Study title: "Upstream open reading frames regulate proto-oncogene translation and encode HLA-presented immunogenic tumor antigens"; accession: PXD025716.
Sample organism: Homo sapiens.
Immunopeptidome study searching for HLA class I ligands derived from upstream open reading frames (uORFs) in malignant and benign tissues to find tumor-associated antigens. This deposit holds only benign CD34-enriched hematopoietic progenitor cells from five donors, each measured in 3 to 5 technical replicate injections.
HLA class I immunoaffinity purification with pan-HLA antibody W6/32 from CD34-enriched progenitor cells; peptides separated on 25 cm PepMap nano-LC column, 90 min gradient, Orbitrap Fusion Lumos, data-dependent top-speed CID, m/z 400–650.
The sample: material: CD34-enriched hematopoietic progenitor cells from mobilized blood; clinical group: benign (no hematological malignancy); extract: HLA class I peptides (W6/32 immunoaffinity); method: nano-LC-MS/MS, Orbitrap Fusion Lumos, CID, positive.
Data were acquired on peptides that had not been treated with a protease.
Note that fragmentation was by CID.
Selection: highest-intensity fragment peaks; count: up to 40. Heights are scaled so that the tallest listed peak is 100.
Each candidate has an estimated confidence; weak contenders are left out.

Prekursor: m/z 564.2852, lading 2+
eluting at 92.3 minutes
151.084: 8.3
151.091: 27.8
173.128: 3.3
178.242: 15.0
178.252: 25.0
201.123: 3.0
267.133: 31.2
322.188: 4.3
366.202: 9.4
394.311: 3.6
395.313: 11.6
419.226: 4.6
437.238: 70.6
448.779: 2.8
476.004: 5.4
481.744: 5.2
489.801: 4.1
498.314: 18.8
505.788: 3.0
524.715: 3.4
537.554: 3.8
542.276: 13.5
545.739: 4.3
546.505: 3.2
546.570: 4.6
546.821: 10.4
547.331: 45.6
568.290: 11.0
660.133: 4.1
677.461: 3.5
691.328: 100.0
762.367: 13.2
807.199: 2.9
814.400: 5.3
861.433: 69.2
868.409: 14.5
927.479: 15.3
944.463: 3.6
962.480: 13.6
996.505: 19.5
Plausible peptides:
* VTFEDVAVTF, probability 0.99
PTMs: none | Molecular formula: C53H78N10O17 | Share of listed intensity explained: 52% | Cleavages seen: 5 of 9 | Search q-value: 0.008 | Measured neutral mass: 1126.556 Da | Order not shown by the fragments: V1-T2, F3-V6
Peak annotations:
m/z 267.133: y2
m/z 366.202: y3
m/z 437.238: y4
m/z 201.123: b2
m/z 691.328: b6
m/z 762.367: b7
m/z 861.433: b8
m/z 962.480: b9
m/z 419.226: y4-H2O
m/z 944.463: b9-H2O
m/z 173.128: a2